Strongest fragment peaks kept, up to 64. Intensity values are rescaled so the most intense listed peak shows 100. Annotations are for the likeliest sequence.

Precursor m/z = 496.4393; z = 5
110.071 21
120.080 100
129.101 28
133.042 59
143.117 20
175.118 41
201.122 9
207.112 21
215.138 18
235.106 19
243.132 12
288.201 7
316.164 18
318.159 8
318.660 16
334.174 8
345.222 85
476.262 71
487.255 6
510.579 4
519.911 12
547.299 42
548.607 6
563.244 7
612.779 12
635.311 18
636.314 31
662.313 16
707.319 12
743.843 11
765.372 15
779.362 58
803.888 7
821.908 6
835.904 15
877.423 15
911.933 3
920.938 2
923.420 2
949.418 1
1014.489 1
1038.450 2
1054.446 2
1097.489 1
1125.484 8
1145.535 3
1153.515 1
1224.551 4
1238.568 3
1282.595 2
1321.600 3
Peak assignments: 175.118 [y1] | 288.201 [y2] | 345.222 [y3] | 476.262 [y4] | 547.299 [y5] | 235.106 [b2] | 334.174 [b3] | 1014.489 [b9] | 1145.535 [b10] | 1282.595 [b11] | 743.843 [b13++] | 779.362 [b14++] | 519.911 [b14+++] | 835.904 [b15++] | 316.164 [b3-H2O] | 877.423 [b16-H2O++] | 207.112 [a2] | 215.138 [IT internal] | 110.071 [imm H] | 120.080 [imm F] | 133.042 [imm C(cam)]
Peptide: FSVVSDKNHMHFGAITC(+57.02)AMGIR (0.99)
Explained intensity: 70%
From protein: FACT complex subunit SPT16 (SUPT16H, Q9Y5B9)
Location: 257-278
Organism: Homo sapiens
Residues the ladder does not order: F1-S2, V4-H9, F12-G13, T16-C17

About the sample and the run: Source organism: Homo sapiens. Cleavage enzyme: trypsin. MS2 fragmentation method: HCD.